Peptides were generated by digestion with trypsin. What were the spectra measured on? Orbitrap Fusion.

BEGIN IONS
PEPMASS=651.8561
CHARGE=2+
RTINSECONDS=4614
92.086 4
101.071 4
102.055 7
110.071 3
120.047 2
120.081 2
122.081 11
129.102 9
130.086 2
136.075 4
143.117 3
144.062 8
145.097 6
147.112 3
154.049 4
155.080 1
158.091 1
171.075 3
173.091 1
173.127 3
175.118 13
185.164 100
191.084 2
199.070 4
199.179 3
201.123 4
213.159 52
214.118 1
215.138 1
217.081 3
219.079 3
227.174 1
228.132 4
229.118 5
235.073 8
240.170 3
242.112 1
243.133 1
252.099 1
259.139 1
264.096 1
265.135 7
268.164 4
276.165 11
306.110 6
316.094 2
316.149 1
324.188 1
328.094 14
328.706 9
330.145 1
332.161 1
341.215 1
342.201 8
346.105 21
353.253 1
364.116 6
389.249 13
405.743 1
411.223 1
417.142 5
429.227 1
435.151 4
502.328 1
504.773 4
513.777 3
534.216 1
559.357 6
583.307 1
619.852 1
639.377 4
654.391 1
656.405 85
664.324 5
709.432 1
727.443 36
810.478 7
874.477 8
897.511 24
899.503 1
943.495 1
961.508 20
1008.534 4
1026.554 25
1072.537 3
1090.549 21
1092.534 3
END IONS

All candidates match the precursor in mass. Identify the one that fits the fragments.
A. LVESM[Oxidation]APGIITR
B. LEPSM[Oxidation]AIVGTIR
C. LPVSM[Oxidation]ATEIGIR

Candidate A. Totals of matched b and y ions: 13 for A, 3 for B and 1 for C.

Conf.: 0.99
Peak labels: imm(E) = 102.055; internal PG = 155.080; y1-NH3 = 158.091; y1 = 175.118; a2 = 185.164; internal M[Oxidation]A-CO = 191.084; internal ES-H2O = 199.070; internal II-CO = 199.179; internal VE-CO = 201.123; b2 = 213.159; internal IT = 215.138; internal ES = 217.081; internal M[Oxidation]A = 219.079; internal II = 227.174; internal VE = 229.118; internal SM[Oxidation] = 235.073; y2-NH3 = 259.139; internal PGI = 268.164; y2 = 276.165; internal SM[Oxidation]A = 306.110; internal VES = 316.149; b3-H2O = 324.188; y6++ = 328.706; b3 = 342.201; internal ESM[Oxidation]-H2O = 346.105; internal ESM[Oxidation] = 364.116; y3 = 389.249; b4-H2O = 411.223; internal ESM[Oxidation]A = 435.151; y4 = 502.328; y5 = 559.357; b6-CH4SO = 583.307; prec-CH4SO++ = 619.852; y6-NH3 = 639.377; y6 = 656.405; y7-H2O = 709.432; y7 = 727.443; y8-CH4SO = 810.478; y8 = 874.477; y9-CH4SO = 897.511; y9-H2O = 943.495; y9 = 961.508; y10-CH4SO = 1026.554; y10-H2O = 1072.537; y10 = 1090.549